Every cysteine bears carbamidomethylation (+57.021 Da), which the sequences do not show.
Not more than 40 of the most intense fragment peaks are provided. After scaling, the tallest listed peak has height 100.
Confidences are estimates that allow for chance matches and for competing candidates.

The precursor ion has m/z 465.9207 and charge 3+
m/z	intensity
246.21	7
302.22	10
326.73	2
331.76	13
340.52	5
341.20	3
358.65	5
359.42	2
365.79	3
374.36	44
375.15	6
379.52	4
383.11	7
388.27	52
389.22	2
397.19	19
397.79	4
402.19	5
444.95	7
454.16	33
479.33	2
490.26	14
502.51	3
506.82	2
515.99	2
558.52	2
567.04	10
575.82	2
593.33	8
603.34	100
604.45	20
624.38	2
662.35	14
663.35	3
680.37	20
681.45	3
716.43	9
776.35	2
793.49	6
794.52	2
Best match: HLDLNSIIDEVK
Confidence: high
Chemical formula: C61H102N16O21; Mass error: -0.2 ppm; Backbone bonds with an ion: 7 of 11; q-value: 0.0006
Fragment ions:
* 246.21 = y2
* 302.22 = y5^2+
* 331.76 = b6-18^2+
* 358.65 = y6^2+
* 388.27 = b7-18^2+
* 397.19 = b7^2+
* 402.19 = y7^2+
* 454.16 = b8^2+
* 479.33 = b4
* 490.26 = y4
* 515.99 = y9^2+
* 567.04 = b10-18^2+
* 593.33 = b5
* 603.34 = y5
* 604.45 = y5 isotope
* 662.35 = b6-18
* 680.37 = b6
* 681.45 = b6 isotope
* 716.43 = y6
* 793.49 = b7
* 794.52 = b7 isotope

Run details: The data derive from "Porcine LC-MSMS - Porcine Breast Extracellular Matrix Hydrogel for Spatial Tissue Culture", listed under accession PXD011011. This one is from Sus scrofa domesticus. Sample conditions: material: decellularized breast fatty tissue extracellular matrix. The protease used was trypsin. Analysis was carried out on LTQ Orbitrap Elite. Expect fragment mass errors of up to 0.5 m/z.